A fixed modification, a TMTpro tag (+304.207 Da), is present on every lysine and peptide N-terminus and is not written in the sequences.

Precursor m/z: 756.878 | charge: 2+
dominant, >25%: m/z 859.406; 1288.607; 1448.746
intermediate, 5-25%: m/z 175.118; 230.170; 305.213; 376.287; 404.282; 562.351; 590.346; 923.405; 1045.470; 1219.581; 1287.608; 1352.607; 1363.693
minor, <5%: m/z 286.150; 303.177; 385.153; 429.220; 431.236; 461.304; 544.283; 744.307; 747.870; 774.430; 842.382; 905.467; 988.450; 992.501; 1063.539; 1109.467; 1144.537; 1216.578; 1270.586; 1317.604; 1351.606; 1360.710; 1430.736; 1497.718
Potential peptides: {"VGEPSMSAM[Oxidation]QR": "99%"}
PTMs: oxidation on M9; Monoisotopic mass: 1511.7397 Da; Share of listed intensity explained: 43%; Bond coverage: 9 of 10; Protein: Alpha-actinin-3 (Actn3, O88990); Taxon: Mus musculus
Annotated peaks: {"175.12": "y1", "303.18": "y2", "923.41": "y8", "1109.47": "y10", "404.28": "b1", "461.30": "b2", "590.35": "b3", "774.43": "b5", "905.47": "b6", "992.50": "b7", "1063.54": "b8", "286.15": "y2-NH3", "544.28": "y5-CH4SO", "859.41": "y8-CH4SO", "988.45": "y9-CH4SO", "1045.47": "y10-CH4SO", "376.29": "a1", "562.35": "a3", "747.87": "precursor-H2O^2", "305.21": "intact tag"}

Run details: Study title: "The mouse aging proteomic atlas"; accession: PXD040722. The sample derives from Mus musculus. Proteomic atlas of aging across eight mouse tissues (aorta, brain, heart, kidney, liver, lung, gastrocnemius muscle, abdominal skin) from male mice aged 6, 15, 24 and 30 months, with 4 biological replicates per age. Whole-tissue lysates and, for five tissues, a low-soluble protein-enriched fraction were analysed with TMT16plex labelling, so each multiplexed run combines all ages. The sample: strain: C57BL/6J; genotype: wild type; mixed in run: ages 6, 15, 24 and 30 months. Enzyme used for proteolysis: trypsin. Measured on Orbitrap Fusion Lumos.